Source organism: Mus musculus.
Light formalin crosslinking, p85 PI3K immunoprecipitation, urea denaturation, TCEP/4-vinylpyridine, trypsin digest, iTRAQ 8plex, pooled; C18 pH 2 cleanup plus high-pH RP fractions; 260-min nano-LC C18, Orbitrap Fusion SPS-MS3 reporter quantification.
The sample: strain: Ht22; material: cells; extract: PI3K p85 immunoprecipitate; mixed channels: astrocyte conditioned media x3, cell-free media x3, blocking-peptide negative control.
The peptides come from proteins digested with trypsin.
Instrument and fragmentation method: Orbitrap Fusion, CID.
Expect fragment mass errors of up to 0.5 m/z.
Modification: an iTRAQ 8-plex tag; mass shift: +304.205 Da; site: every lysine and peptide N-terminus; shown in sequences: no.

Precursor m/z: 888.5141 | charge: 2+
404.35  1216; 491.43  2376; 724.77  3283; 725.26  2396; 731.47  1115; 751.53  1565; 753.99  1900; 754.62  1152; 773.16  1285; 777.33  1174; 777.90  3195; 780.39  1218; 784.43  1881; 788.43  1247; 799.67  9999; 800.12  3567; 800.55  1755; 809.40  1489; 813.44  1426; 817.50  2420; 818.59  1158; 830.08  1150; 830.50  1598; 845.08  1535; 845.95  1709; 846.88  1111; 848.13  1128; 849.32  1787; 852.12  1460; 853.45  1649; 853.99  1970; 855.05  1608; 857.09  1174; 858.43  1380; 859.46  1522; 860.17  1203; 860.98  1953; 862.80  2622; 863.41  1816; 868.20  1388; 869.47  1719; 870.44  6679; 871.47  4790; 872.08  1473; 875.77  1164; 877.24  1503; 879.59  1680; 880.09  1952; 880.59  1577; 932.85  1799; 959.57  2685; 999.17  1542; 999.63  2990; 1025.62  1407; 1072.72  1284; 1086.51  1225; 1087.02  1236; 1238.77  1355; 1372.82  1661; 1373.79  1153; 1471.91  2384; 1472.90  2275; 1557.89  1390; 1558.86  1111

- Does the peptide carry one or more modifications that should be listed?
  No reportable modification.

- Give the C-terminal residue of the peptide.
  That is lysine (K).

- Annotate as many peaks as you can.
  y4 751.53, y6 959.57, y7 1072.72, y9 1372.82, b1 404.35, b4 817.50, b6 1025.62, b8 1238.77, b4-18 799.67, b5-18 870.44, precursor-18(2+) 879.59, b4 13C 818.59, b5-18 13C 871.47, y9 13C 1373.79

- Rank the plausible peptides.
  VNWLAHNVSK - 90%

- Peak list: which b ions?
  b1, b4, b6 and b8.

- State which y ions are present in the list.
  y4, y6, y7 and y9.

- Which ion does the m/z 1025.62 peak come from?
  m/z 1025.62: b6, the first 6 residues (VNWLAH), charge 1+.

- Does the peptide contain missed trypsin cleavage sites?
  No, none.